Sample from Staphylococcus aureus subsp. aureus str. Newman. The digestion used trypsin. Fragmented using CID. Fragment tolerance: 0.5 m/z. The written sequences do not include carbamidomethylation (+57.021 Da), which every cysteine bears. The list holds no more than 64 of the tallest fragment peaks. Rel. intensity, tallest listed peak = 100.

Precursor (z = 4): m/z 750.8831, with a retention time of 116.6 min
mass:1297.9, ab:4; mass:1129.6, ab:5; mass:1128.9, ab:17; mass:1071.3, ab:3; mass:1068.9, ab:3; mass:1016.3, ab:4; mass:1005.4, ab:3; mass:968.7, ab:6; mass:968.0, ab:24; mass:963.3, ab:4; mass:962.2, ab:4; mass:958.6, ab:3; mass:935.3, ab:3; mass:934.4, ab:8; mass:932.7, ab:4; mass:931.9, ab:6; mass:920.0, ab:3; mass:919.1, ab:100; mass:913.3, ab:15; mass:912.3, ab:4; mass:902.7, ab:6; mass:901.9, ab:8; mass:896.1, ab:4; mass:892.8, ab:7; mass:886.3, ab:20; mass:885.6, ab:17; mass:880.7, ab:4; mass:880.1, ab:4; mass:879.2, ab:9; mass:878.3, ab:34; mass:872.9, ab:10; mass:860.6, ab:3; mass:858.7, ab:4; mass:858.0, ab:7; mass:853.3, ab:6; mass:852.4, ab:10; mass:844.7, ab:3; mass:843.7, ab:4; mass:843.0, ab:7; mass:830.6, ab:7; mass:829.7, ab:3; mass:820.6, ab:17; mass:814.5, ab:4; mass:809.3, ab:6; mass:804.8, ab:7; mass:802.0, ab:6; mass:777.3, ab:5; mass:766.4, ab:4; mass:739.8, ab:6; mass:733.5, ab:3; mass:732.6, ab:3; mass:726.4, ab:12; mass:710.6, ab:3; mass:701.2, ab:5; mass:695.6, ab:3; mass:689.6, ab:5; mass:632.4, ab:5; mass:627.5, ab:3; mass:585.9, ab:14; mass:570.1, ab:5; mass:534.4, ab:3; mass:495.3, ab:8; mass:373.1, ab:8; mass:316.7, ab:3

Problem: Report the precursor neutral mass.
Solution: 2999.503 Da = 4 × (m/z − 1.00728).

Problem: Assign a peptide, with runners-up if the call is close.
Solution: VFVEDDR[+10.0083]LTLVSLNK[+8.0142]DYDDLHFYR[+10.0083] - 99%

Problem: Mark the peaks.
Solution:
y3	495.3
y4	632.4
y13^2	852.4
y6	860.6
b22^3 or y21^3	885.6
y14^2	901.9
y22^3	919.1
y23^3	968.0
b19^2	1128.9
b11	1297.9

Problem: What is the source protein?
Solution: Phage cI-like repressor (NWMN_1921, A0A0H3KDZ7), residues 202 to 225.

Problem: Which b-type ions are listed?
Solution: b11 and b19.